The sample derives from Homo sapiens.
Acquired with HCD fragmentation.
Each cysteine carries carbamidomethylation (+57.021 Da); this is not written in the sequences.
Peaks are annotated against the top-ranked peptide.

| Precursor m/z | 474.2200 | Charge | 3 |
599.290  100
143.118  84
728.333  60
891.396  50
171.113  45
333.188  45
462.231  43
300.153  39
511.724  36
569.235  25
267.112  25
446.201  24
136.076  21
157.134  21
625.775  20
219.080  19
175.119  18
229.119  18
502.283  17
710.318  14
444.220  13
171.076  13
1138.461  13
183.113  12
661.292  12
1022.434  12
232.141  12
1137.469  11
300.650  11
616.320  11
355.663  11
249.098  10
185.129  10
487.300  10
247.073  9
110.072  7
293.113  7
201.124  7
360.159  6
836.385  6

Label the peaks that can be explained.
immonium H 110.072 | immonium Y 136.076 | a2 143.118 | internal AL-CO 157.134 | b2 171.113 | y1 175.119 | internal AL 185.129 | internal LD-CO 201.124 | internal DM-CO 219.080 | internal LD 229.119 | y2 232.141 | internal DM 247.073 | internal YE 293.113 | y5++ 300.153 | y3 333.188 | y6-H2O++ 355.663 | internal LDM 360.159 | y4-H2O 444.220 | y7++ 446.201 | y4 462.231 | y8++ 511.724 | y9++ 569.235 | y5 599.290 | y10++ 625.775 | y11++ 661.292 | y6-H2O 710.318 | y6 728.333 | y7 891.396 | y8 1022.434 | y9 1137.469

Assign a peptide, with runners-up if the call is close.
VALDMYEHETGR [90%]